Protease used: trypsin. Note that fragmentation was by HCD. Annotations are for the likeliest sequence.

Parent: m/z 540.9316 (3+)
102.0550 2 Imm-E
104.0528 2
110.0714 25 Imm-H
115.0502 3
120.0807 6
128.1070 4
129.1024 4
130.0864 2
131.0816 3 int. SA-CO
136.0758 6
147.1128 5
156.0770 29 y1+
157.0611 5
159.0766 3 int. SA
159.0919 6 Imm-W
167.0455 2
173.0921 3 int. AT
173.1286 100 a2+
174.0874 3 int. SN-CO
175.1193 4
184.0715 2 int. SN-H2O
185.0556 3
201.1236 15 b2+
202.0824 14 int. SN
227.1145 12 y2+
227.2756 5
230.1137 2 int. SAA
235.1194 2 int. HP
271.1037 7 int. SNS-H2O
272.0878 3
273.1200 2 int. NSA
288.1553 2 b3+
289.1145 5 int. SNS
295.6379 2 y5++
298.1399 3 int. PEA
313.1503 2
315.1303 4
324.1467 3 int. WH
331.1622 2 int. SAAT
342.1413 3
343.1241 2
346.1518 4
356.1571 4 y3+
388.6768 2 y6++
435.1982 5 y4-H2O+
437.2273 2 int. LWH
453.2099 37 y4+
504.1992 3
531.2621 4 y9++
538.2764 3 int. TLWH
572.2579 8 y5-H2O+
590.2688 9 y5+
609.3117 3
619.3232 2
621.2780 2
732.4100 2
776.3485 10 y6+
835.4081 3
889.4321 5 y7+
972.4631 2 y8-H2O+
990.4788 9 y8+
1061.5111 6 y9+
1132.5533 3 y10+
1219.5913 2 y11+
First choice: SLSNSAATLWHPEAH
Conf.: near certain, 99%
Calculated mass: 1619.7692 Da; Precursor error: +2.3 ppm; Cleavages seen: 13 of 14